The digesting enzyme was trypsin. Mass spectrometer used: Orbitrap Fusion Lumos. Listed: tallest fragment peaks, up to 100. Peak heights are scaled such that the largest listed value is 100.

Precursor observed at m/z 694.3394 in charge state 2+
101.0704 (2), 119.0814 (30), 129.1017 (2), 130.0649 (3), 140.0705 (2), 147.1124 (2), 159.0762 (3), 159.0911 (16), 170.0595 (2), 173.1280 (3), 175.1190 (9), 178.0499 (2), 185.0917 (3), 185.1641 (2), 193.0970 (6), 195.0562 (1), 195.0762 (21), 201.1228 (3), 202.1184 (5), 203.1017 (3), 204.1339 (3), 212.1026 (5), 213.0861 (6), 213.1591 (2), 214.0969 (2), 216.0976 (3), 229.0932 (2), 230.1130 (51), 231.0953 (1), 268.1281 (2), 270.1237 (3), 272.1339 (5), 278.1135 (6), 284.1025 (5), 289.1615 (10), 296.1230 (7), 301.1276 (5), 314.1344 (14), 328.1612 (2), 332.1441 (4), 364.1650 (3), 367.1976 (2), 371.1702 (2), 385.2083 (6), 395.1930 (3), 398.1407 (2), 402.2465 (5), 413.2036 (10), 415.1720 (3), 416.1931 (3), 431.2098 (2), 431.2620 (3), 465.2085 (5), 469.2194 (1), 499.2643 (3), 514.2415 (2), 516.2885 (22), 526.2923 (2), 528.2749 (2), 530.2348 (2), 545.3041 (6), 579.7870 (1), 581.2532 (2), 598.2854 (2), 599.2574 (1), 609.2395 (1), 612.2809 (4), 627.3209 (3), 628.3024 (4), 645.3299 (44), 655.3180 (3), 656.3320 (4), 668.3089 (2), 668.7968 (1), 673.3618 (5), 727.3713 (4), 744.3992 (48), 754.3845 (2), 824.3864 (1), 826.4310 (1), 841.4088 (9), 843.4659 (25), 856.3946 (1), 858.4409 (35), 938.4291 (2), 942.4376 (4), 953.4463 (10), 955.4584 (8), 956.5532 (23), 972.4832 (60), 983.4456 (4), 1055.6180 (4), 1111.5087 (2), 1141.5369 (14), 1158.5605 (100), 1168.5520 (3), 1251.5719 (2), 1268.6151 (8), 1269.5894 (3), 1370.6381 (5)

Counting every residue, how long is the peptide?
The peptide is 11 residues long.

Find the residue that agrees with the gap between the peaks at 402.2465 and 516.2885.
The residue mass of asparagine (N) is 114.0429, which matches the gap of 114.0420.

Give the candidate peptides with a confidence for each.
  TQWNNVENLNR [0.99]

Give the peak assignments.
y9+ (1158.5605), y8+ (972.4832), b2+ (230.1130), y6+ (744.3992), y5+ (645.3299), y7+ (858.4409), y4+ (516.2885), immonium W (159.0911), y9-NH3+ (1141.5369), y2+ (289.1615), y1+ (175.1190), y7-NH3+ (841.4088), y8-NH3+ (955.4584), y10-H2O+ (1268.6151), b2-NH3+ (213.0861), b2-H2O+ (212.1026), y2-NH3+ (272.1339), y3+ (402.2465), internal WN (301.1276), a2+ (202.1184), y6-NH3+ (727.3713), y5-NH3+ (628.3024), y10-NH3+ (1269.5894), b3+ (416.1931), y4-NH3+ (499.2643), y5-H2O+ (627.3209), internal WNN (415.1720), b4+ (530.2348), internal NN (229.0932), immonium Q (101.0704), internal NNV (328.1612), internal WNNV (514.2415), y9++ (579.7870)

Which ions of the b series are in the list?
b2, b3 and b4.

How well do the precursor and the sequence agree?
The calculated m/z comes out at 694.3393, for an error of +0.2 ppm.

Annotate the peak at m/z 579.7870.
That's y9++ at m/z 579.7870, in other words the last 9 residues (WNNVENLNR), charge 2+.